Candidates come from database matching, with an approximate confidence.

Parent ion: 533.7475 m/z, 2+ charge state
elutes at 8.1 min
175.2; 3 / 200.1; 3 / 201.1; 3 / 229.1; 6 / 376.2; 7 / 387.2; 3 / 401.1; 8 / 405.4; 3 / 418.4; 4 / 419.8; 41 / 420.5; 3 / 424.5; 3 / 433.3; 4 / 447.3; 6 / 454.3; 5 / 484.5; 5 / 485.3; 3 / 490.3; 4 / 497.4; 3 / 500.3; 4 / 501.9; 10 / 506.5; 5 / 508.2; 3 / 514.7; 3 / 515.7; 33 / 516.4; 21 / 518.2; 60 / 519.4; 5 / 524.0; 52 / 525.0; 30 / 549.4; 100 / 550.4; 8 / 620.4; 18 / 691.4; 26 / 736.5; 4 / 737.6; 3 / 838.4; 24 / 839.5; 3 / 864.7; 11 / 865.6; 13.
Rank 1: VEM[+15.9949]AAPGM[+15.9949]TK, 98%
Share of listed intensity explained: 58%; Bond coverage: 5 of 9; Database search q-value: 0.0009; Protein match: Hsp20/alpha crystallin family protein (DW011_06320, A0A0P0FDI3)
Annotated peaks: 549.4 [y5+]; 620.4 [y6+]; 691.4 [y7+]; 838.4 [y8+]; 419.8 [y8++]; 484.5 [y9++]; 229.1 [b2+]; 376.2 [b3+]; 447.3 [b4+]; 518.2 [b5+]; 500.3 [b5-H2O+]; 201.1 [a2+]; 490.3 [a5+]; 519.4 [b5+ isotope]; 550.4 [y5+ isotope]; 839.5 [y8+ isotope]

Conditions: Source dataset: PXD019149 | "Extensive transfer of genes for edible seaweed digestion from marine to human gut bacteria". The sample derives from Bacteroides thetaiotaomicron. Sample conditions: strain: 3731. Protease for the digest: trypsin. The spectra come from LTQ Orbitrap Classic, and fragmentation was by CID. Fragments were measured at unit resolution, so match them within 0.5 m/z.